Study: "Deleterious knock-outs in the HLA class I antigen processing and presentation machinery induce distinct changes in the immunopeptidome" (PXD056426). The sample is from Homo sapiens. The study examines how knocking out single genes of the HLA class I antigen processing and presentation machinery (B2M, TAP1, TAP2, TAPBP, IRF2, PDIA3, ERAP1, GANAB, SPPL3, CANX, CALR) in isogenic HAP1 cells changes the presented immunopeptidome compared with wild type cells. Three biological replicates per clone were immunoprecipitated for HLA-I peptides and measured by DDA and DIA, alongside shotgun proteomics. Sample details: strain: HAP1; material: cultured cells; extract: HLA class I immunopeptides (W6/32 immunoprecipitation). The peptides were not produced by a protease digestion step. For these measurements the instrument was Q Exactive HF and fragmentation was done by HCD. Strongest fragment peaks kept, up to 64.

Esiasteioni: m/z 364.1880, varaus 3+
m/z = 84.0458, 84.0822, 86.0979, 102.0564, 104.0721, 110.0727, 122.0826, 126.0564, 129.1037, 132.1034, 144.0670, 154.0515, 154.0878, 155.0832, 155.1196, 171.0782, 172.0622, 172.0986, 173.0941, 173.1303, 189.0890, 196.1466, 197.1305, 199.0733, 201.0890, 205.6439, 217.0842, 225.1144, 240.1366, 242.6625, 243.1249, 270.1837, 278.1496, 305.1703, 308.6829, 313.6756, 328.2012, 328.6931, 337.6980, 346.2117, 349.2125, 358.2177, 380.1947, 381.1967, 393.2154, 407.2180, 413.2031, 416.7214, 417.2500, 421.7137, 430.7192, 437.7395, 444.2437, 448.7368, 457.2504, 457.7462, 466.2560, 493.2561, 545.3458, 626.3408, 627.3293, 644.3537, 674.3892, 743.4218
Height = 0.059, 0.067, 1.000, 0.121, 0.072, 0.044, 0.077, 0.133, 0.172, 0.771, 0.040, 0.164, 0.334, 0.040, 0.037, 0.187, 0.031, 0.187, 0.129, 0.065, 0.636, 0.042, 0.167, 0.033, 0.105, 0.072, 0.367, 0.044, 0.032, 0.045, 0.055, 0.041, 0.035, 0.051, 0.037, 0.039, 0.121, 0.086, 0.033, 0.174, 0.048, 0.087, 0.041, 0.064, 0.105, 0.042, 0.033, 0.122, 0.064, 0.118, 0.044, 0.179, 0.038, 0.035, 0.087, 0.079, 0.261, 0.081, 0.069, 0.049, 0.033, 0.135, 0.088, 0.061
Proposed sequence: SEAEEKERL
Probability: 99%
Chemical formula: C44H75N13O19 | Explained intensity: 50% | Bonds covered: 5 of 8 | From protein: Hepatocyte growth factor-regulated tyrosine kinase substrate (HGS, O14964) | Position in protein: 272-280 | Protein's organism: Homo sapiens | Measured neutral mass: 1089.542 Da
What each peak is: 86.10 is imm. L/I, 132.10 is y(1), 189.09 is a(2), 217.08 is b(2), 437.74 is y(7)^2, 173.09 is EA-28 internal, 102.06 is imm. E, 201.09 is EA internal, 393.22 is y(6)-18^2, 674.39 is y(5), 328.69 is y(5)-18^2, 493.26 is y(8)-18^2, 545.35 is y(4), 84.08 is imm. K-17, 417.25 is y(3), 84.05 is imm. E-18, 337.70 is y(5)^2, 199.07 is b(2)-18